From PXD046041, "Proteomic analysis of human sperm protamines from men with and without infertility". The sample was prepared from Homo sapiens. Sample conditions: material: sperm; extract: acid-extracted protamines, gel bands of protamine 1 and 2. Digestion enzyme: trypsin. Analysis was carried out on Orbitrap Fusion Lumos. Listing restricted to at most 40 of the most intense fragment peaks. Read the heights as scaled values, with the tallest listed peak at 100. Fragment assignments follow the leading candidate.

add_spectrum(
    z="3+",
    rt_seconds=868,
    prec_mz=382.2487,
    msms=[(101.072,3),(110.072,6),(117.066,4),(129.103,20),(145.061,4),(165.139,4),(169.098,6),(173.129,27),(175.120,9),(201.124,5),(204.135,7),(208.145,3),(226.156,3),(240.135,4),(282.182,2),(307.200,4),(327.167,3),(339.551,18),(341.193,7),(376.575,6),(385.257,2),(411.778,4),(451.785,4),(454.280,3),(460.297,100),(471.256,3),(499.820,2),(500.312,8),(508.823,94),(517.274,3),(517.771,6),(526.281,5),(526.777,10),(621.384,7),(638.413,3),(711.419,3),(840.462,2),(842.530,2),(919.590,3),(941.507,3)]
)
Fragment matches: y1 = 175.120 | y3 = 385.257 | y5 = 638.413 | y8 = 919.590 | y8++ = 460.297 | y8+++ = 307.200 | y9++ = 508.823 | y9+++ = 339.551 | b2 = 226.156 | y5-NH3 = 621.384 | y8-NH3++ = 451.785 | y9-NH3++ = 500.312 | b2-H2O = 208.145 | p-NH3+++ = 376.575 | internal PA = 169.098 | internal PAL = 282.182
Sequence: KPPALPRPIR
How sure: 99%
Molecular formula: C53H93N17O11 | Precursor error: +0.2 ppm | Matched intensity: 66% | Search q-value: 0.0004 | From protein: Retinaldehyde dehydrogenase 3 (ALDH1A3, P47895) | Protein positions: 16-25 | Stretches of unproven order: P3-L5, P6-R7, P8-I9